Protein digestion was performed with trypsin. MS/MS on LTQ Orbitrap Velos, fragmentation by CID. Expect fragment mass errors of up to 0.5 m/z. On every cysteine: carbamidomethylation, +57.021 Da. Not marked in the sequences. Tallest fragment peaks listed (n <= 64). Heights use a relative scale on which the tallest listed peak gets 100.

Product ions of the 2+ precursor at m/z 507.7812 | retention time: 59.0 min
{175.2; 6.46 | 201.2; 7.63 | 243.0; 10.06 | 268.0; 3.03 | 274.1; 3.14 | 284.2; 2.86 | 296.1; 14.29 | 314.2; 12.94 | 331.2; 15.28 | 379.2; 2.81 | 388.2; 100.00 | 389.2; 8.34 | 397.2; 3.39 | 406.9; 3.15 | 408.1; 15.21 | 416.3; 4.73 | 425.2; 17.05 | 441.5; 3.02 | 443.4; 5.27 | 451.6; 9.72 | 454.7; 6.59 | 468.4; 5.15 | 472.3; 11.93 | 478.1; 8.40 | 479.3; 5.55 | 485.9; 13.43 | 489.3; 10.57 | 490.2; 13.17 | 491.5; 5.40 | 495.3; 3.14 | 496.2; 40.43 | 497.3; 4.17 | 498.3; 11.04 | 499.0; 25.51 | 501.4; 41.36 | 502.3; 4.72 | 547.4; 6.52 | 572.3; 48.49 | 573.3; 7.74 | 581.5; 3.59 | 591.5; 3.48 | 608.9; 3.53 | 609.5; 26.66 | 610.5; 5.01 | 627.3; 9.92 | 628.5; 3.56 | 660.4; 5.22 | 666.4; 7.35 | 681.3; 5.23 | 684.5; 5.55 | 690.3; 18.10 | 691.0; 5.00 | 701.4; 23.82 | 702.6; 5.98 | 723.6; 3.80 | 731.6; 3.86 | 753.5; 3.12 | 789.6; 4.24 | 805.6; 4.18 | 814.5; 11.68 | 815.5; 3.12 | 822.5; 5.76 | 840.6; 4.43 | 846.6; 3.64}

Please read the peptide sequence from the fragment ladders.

The precursor sits at m/z 507.7812 with charge 2+, so the neutral mass is 1013.548 Da.

Reading the y ions from the C-terminus, with water plus a proton (19.018) as the start:
y1 175.2: +156.2 = R
y2 274.1: +98.9 = V
y3 331.2: +57.1 = G
y4 388.2: +57.0 = G
y5 501.4: +113.2 = L/I
y6 572.3: +70.9 = A
y7 701.4: +129.1 = E
y8 814.5: +113.1 = L/I
Delta (MH+ - last y): 200.1 = a mass that would fit A + E, or L/I + S, or T + V

Stepping through the b ions from the N-terminus, beginning from a proton (1.007):
b2 201.2: +200.2 = a mass that would fit A + E, or L/I + S, or T + V
b3 314.2: +113.0 = L/I
b ion 627.3: +313.1 = a gap of unknown composition
b ion 840.6: +213.3 = a mass that would fit G + R, or N + V
Taking water and the last b ion from MH+ leaves 155.9 = R

From these steps alone: <gap 200.2>LEALGGVR. Read L as L or I.

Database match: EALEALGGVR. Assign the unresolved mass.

EA accounts for the 200.2 gap (calc. 200.080).
Peptide mass: 1013.551 Da (calculated).

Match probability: 0.99
Explained peaks: {"388.2": "y4", "572.3": "y6", "501.4": "y5", "496.2": "b5-H2O", "499.0": "precursor-H2O++", "701.4": "y7", "425.2": "b4-H2O", "331.2": "y3", "408.1": "y8++", "296.1": "b3-H2O", "314.2": "b3", "814.5": "y8", "627.3": "b6", "389.2": "y4 13C", "573.3": "y6 13C", "201.2": "b2", "666.4": "b7-H2O", "175.2": "y1", "702.6": "y7 13C", "822.5": "b9-H2O", "502.3": "y5 13C", "840.6": "b9", "497.3": "b5-H2O 13C", "628.5": "b6 13C", "274.1": "y2", "815.5": "y8 13C"}